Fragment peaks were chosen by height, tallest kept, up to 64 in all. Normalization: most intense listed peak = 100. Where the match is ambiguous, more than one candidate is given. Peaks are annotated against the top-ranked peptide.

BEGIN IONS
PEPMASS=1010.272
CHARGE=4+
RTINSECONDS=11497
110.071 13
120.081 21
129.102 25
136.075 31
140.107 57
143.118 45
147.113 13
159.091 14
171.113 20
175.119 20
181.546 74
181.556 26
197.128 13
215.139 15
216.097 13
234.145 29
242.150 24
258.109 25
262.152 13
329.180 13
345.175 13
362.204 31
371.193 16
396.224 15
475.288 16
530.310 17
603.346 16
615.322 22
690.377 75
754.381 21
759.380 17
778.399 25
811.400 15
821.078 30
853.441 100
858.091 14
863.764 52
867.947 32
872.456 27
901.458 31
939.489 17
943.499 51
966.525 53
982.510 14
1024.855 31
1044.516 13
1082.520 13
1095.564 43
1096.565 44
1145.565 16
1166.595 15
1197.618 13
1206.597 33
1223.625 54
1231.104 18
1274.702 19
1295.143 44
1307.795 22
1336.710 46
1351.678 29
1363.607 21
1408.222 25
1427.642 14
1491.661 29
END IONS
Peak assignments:
  147.113 y1+
  234.145 y2+
  362.204 y3+
  475.288 y4+
  603.346 y5+
  690.377 y6+
  853.441 y7+
  966.525 y8+
  1095.564 y9+
  1223.625 y10+
  1336.710 y11+
  171.113 b2+
  329.180 b4+
  811.400 b15++
  867.947 b16++
  754.381 b20+++
  1166.595 b21++
  1231.104 b22++
  821.078 b22+++
  1295.143 b23++
  863.764 b23+++
  1351.678 b24++
  901.458 b24+++
  1408.222 b25++
  1024.855 b27+++
  129.102 y1-H2O+
  345.175 y3-NH3+
  1206.597 y10-NH3+
  143.118 a2+
  197.128 internal IT-H2O
  215.139 internal IT
  216.097 internal SQ
  242.150 internal QI
  258.109 internal EQ
  371.193 internal EQI
  396.224 internal PK[Propionyl]N
  110.071 Imm-H
  136.075 Imm-Y
  159.091 Imm-W
  1096.565 y9+ isotope
Peptide: GITGVEDKESWHGKPLPK[Propionyl]NMAEQIIQEIYSQIQSK
Confidence in the match: 0.75
Runners-up: nothing close

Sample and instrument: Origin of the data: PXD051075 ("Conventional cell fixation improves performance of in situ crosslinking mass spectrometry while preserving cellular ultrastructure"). Species listed for the study: Escherichia coli and Homo sapiens. Sample details: strain: A549; material: cells; treatment: 4% formaldehyde fixation; dose: 1 mM labeling reagent; time: 30 min labeling; medium: Ham's F-12K with 10% FBS. Proteins were subjected to digestion with trypsin. Fragmentation by HCD; spectra measured on Orbitrap Eclipse.